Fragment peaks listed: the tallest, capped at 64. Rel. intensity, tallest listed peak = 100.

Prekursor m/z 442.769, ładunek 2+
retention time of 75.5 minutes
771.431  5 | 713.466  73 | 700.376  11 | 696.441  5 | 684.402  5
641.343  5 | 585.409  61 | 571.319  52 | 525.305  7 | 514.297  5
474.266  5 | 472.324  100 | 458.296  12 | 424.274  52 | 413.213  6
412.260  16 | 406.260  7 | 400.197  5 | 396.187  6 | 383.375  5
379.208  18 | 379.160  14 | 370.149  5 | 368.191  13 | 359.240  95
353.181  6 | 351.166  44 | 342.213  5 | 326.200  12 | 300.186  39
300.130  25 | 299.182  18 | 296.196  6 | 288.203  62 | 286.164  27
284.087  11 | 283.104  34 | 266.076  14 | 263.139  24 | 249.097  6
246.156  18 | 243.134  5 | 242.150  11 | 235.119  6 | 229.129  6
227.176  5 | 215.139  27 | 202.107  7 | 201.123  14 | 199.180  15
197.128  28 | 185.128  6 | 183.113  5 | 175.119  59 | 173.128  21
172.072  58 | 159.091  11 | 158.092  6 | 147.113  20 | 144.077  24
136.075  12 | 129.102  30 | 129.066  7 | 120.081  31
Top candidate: (carb)-QQLILAR (90%)
Modified residues: carbamylation on the N-terminus; Intensity explained: 46%; Backbone bonds with an ion: 6 of 6; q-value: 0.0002; From protein: 26S proteasome non-ATPase regulatory subunit 8 (PSMD8, P48556); Residues: 139-145; Protein's organism: Homo sapiens; Stretches of unproven order: none
Explained peaks:
771.431  5 ? | 713.466  73 y(6)+ | 700.376  11 ? | 696.441  5 y(6)-NH3+ | 684.402  5 ?
641.343  5 ? | 585.409  61 y(5)+ | 571.319  52 ? | 525.305  7 ? | 514.297  5 ?
474.266  5 ? | 472.324  100 y(4)+ | 458.296  12 ? | 424.274  52 ? | 413.213  6 b(3)+
412.260  16 ? | 406.260  7 ? | 400.197  5 ? | 396.187  6 b(3)-NH3+ | 383.375  5 ?
379.208  18 ? | 379.160  14 ? | 370.149  5 ? | 368.191  13 ? | 359.240  95 y(3)+
353.181  6 ? | 351.166  44 ? | 342.213  5 y(3)-NH3+ | 326.200  12 ? | 300.186  39 ?
300.130  25 b(2)+ | 299.182  18 ? | 296.196  6 ? | 288.203  62 ? | 286.164  27 ?
284.087  11 ? | 283.104  34 b(2)-NH3+ | 266.076  14 ? | 263.139  24 ? | 249.097  6 ?
246.156  18 y(2)+ | 243.134  5 ? | 242.150  11 internal QL | 235.119  6 ? | 229.129  6 y(2)-NH3+
227.176  5 internal LI | 215.139  27 ? | 202.107  7 ? | 201.123  14 ? | 199.180  15 internal LI-CO
197.128  28 ? | 185.128  6 internal LA | 183.113  5 ? | 175.119  59 y(1)+ | 173.128  21 ?
172.072  58 b(1)+ | 159.091  11 ? | 158.092  6 y(1)-NH3+ | 147.113  20 ? | 144.077  24 a(1)+
136.075  12 ? | 129.102  30 ? | 129.066  7 ? | 120.081  31 ?

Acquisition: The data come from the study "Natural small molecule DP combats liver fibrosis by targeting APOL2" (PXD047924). The sample originates from Homo sapiens. Recorded for this sample: strain: LX-2; material: hepatic stellate cells (live-cell labeling); comparison: 10 µM DP-PT probe versus no-probe control. Enzyme: trypsin. Fragmentation was carried out by HCD, with Q Exactive as the instrument.